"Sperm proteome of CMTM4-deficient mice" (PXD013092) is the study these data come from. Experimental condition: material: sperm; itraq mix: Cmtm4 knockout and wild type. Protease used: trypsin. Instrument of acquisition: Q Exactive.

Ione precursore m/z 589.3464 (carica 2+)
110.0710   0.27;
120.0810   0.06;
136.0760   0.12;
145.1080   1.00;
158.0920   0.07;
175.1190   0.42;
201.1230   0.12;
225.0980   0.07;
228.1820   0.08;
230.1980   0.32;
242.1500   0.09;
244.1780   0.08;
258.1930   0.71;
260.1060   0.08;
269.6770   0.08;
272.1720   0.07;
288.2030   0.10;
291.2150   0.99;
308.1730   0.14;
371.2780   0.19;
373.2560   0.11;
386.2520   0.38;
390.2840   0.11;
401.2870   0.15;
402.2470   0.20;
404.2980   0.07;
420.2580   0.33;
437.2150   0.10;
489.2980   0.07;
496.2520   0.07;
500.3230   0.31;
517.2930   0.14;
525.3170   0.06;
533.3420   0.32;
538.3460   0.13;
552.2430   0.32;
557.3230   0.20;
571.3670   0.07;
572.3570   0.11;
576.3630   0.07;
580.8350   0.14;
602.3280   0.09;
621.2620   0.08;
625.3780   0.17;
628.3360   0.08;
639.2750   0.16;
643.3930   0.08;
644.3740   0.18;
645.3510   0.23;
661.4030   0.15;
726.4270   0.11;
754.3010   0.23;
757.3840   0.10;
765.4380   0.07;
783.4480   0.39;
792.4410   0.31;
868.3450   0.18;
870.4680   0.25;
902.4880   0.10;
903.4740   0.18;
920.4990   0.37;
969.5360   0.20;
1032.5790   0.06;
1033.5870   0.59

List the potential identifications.
(itraq4)-LQMQLEK(itraq4)
Certainty: 0.99
Other possibilities: none

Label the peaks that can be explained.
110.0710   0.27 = unknown;
120.0810   0.06 = unknown;
136.0760   0.12 = unknown;
145.1080   1.00 = intact tag;
158.0920   0.07 = unknown;
175.1190   0.42 = unknown;
201.1230   0.12 = unknown;
225.0980   0.07 = unknown;
228.1820   0.08 = unknown;
230.1980   0.32 = a1;
242.1500   0.09 = internal-QL;
244.1780   0.08 = unknown;
258.1930   0.71 = b1;
260.1060   0.08 = internal-QM;
269.6770   0.08 = unknown;
272.1720   0.07 = unknown;
288.2030   0.10 = unknown;
291.2150   0.99 = y1;
308.1730   0.14 = unknown;
371.2780   0.19 = unknown;
373.2560   0.11 = unknown;
386.2520   0.38 = b2;
390.2840   0.11 = unknown;
401.2870   0.15 = unknown;
402.2470   0.20 = y2-18;
404.2980   0.07 = unknown;
420.2580   0.33 = y2;
437.2150   0.10 = unknown;
489.2980   0.07 = a3;
496.2520   0.07 = unknown;
500.3230   0.31 = unknown;
517.2930   0.14 = b3;
525.3170   0.06 = unknown;
533.3420   0.32 = y3;
538.3460   0.13 = unknown;
552.2430   0.32 = unknown;
557.3230   0.20 = unknown;
571.3670   0.07 = unknown;
572.3570   0.11 = unknown;
576.3630   0.07 = unknown;
580.8350   0.14 = precursor-17^2+;
602.3280   0.09 = unknown;
621.2620   0.08 = unknown;
625.3780   0.17 = unknown;
628.3360   0.08 = unknown;
639.2750   0.16 = unknown;
643.3930   0.08 = y4-18;
644.3740   0.18 = y4-17;
645.3510   0.23 = b4;
661.4030   0.15 = y4;
726.4270   0.11 = unknown;
754.3010   0.23 = unknown;
757.3840   0.10 = unknown;
765.4380   0.07 = unknown;
783.4480   0.39 = unknown;
792.4410   0.31 = y5;
868.3450   0.18 = unknown;
870.4680   0.25 = unknown;
902.4880   0.10 = y6-18;
903.4740   0.18 = y6-17;
920.4990   0.37 = y6;
969.5360   0.20 = unknown;
1032.5790   0.06 = unknown;
1033.5870   0.59 = unknown

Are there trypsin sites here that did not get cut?
None were missed.